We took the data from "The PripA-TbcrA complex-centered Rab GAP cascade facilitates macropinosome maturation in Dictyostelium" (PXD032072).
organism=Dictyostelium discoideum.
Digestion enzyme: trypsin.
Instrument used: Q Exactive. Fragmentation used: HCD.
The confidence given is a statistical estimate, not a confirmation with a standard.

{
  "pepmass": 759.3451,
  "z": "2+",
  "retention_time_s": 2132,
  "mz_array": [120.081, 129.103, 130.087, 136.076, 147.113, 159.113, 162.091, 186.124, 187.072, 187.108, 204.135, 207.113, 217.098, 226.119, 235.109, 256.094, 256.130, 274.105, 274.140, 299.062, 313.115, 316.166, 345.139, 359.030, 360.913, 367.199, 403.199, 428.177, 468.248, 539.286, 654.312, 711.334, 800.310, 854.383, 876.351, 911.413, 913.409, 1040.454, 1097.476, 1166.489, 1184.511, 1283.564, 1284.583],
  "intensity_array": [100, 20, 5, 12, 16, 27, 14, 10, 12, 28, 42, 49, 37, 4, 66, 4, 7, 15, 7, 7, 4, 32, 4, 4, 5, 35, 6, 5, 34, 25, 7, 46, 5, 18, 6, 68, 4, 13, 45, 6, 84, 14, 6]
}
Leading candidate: FSVSGEGE[+14.0157]GDATYGK
Probability: 90%
Calculated monoisotopic mass: 1516.6682 Da; Explained intensity: 89%; Bonds covered: 13 of 14; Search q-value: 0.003; Protein match: Green fluorescent protein (GFP, P42212); Protein positions: 27-41; Measured neutral mass: 1516.676 Da
Peaks accounted for: 120.081 (F immonium), 129.103 (y1-H2O), 130.087 (y1-NH3), 136.076 (Y immonium), 147.113 (y1), 186.124 (y2-H2O), 187.072 (int(GE)), 187.108 (y2-NH3), 204.135 (y2), 207.113 (a2), 217.098 (b2-H2O), 235.109 (b2), 256.094 (int(SGE-H2O)), 256.130 (int(SVS-H2O)), 274.105 (int(SGE)), 274.140 (int(SVS)), 316.166 (b3-H2O), 345.139 (int(GDAT)), 367.199 (y3), 403.199 (b4-H2O), 468.248 (y4), 539.286 (y5), 654.312 (y6), 711.334 (y7), 854.383 (y8), 911.413 (y9), 1040.454 (y10), 1097.476 (y11), 1166.489 (y12-H2O), 1184.511 (y12)